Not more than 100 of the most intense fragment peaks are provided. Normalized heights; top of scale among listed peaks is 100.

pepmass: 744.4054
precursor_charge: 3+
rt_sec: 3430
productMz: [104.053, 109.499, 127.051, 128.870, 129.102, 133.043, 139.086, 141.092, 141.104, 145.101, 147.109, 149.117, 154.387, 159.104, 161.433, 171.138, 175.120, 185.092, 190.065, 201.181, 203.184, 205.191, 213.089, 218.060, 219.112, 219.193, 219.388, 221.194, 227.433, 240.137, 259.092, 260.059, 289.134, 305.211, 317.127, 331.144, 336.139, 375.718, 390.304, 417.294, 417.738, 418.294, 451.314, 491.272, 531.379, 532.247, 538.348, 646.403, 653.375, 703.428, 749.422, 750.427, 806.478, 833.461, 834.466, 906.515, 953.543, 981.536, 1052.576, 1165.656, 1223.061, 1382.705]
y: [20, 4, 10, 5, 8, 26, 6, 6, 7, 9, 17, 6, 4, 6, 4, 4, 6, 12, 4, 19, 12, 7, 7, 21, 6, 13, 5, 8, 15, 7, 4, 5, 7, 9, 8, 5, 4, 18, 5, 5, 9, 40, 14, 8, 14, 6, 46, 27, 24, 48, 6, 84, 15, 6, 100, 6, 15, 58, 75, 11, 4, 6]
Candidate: [iTRAQ8plex]-ILDGMFAIC[Carbamidomethyl]GVPDSK[iTRAQ8plex]
Confidence: secure
Mods: an iTRAQ 8-plex tag on the N-terminus, carbamidomethylation on C9 and an iTRAQ 8-plex tag on K15
Molecular formula: C85[13C]14H163N23[15N]2O28S2
Peak assignments:
104.05 imm(M)
133.04 imm(C(cam))
190.07 int. C[Carbamidomethyl]G-CO
218.06 int. C[Carbamidomethyl]G
219.11 int. FA
305.21 tag ion
317.13 int. C[Carbamidomethyl]GV
331.14 int. IC[Carbamidomethyl]G
336.14 int. GMF
375.72 y4++
390.30 a1+
418.29 b1+
451.31 y1+
531.38 b2+
538.35 y2+
646.40 b3+
653.38 y3+
703.43 b4+
750.43 y4+
834.47 b5+
906.52 y6+
953.54 a6+
981.54 b6+
1052.58 b7+
1165.66 b8+
1382.71 b10+

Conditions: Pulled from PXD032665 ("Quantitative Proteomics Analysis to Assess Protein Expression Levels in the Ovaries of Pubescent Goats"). The sample under study is from Capra hircus. Recorded for this sample: strain: Anhui white goat; material: ovary; itraq mix: prepubertal and pubertal ovaries. The enzyme used for digestion was trypsin. Mass spectrometer: Q Exactive HF.